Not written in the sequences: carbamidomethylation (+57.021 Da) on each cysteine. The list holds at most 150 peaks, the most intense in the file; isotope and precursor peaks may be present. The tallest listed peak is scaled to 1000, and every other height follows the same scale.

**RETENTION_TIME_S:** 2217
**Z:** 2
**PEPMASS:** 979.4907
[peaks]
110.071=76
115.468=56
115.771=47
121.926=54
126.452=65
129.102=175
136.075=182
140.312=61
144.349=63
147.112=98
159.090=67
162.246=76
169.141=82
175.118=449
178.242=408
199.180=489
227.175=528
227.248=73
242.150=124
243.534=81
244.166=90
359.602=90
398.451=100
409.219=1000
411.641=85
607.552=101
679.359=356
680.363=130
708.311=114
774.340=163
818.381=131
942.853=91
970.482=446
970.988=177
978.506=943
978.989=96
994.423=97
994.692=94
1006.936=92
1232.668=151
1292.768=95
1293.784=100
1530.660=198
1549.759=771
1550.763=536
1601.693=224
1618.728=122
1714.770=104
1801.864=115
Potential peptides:
1) LIIAGASAYSREW[+15.9949]DYAR (0.40)
Observed mass: 1956.967 Da
What each peak is:
409.219 → y3
1549.759 → b14
1550.763 → b14 iso1
227.175 → b2
199.180 → a2
175.118 → y1
970.482 → prec-H2O²⁺
1601.693 → y14-NH3
1530.660 → y13-NH3
136.075 → immonium Y
970.988 → prec-H2O²⁺ iso1
774.340 → y13²⁺
1232.668 → b12
242.150 → internal IAG
1618.728 → y14
708.311 → y5-H2O
1714.770 → y15-NH3
159.090 → immonium W

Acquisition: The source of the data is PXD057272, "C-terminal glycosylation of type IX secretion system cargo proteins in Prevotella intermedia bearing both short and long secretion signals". The sample analysed here came from Prevotella intermedia ATCC 25611 = DSM 20706. Experimental condition: strain: ATCC 25611; medium: brain-heart infusion and tryptic soy broth with hemin, vitamin K and cysteine; time: 24 h growth. The proteins underwent trypsin digestion. Analysis was carried out on Orbitrap Fusion Lumos.